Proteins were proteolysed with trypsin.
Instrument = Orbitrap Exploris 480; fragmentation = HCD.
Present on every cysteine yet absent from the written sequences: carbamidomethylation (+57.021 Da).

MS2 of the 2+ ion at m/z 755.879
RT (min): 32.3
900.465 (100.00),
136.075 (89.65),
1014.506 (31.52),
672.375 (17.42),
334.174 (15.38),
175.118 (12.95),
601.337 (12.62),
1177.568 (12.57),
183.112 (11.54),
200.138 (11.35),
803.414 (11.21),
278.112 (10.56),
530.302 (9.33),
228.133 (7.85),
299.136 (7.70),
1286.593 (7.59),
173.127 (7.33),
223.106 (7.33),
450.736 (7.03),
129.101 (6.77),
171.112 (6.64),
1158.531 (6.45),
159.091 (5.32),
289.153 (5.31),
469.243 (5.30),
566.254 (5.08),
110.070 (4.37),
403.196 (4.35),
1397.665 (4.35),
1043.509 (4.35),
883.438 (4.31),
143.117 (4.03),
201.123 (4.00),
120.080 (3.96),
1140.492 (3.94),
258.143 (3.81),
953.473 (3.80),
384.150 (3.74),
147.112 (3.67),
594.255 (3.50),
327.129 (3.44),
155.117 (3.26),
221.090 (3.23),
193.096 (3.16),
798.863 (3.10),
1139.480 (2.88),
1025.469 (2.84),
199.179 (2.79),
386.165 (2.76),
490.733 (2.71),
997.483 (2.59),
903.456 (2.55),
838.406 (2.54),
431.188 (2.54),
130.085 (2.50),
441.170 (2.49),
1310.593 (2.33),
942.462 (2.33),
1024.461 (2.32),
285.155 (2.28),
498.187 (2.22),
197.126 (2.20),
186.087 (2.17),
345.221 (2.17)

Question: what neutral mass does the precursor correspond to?
1509.743 Da, calculated as (m/z − 1.00728) × 2.

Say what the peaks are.
136.075 Y immonium | 143.117 a2 | 171.112 b2 | 175.118 y1 | 186.087 GQ internal | 193.096 GY-CO internal | 221.090 GY internal | 278.112 YN internal | 299.136 YY-CO internal | 327.129 YY internal | 334.174 b3 | 345.221 y3 | 384.150 GYY internal | 441.170 YYN internal | 450.736 y9++ | 530.302 y5 | 594.255 b5-NH3 | 601.337 y6 | 672.375 y7 | 803.414 y8 | 883.438 y9-NH3 | 900.465 y9 | 997.483 y10-NH3 | 1014.506 y10 | 1177.568 y11 | 1397.665 y13

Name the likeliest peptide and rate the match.
IGYYNPMAAGQAVR, 99%

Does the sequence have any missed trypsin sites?
The peptide contains none.

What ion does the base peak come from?
The peak at m/z 900.465 is assigned to y9, which represents the last 9 residues (PMAAGQAVR), charge 1+.

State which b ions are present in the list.
b2 and b3.

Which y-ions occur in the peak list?
y1, y3, y5, y6, y7, y8, y9, y10, y11 and y13.